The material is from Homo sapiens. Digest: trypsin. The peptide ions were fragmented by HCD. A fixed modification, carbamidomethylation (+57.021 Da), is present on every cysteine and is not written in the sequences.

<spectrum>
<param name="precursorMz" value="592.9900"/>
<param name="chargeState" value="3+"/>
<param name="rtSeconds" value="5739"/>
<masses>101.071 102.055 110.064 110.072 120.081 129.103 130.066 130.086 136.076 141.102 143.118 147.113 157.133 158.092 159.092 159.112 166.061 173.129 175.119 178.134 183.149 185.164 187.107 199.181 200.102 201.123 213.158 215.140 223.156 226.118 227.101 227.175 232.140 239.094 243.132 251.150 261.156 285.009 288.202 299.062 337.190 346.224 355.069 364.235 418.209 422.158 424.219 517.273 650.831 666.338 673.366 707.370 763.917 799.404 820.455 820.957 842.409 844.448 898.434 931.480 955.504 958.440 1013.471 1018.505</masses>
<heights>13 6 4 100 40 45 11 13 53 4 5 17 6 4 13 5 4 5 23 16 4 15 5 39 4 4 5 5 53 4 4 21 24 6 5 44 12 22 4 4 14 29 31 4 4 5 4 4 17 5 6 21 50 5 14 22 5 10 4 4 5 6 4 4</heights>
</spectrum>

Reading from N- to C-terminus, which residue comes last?
It is arginine (R).

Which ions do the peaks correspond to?
175.119 [y1 +R]; 232.140 [y2 +G]; 418.209 [y4 +GE]; 517.273 [y5 +V]; 673.366 [y6 +R]; 337.190 [y6(2+)]; 650.831 [y12(2+)]; 707.370 [y13(2+) +I]; 763.917 [y14(2+) +L]; 820.455 [y15(2+) +L]; 251.150 [b2 +HL]; 364.235 [b3 +L]; 158.092 [y1-17]; 842.409 [y8-17]; 955.504 [y9-17]; 346.224 [b3-18]; 223.156 [a2]; 199.181 [internal LL-28]; 200.102 [internal AQ]; 215.140 [internal EL-28]; 227.175 [internal LL]; 243.132 [internal EL]; 101.071 [immonium Q]; 102.055 [immonium E]; 110.072 [immonium H]; 820.957 [y15(2+) isotope]

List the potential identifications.
HLLIAQELADRVGEGR [90%]

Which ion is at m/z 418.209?
That peak, m/z 418.209, is y4: the last 4 residues (GEGR), charge 1+.

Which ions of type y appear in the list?
y1, y2, y4, y5, y6, y12, y13, y14 and y15.

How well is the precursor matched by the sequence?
-9.0 ppm, based on a calculated m/z of 592.9954.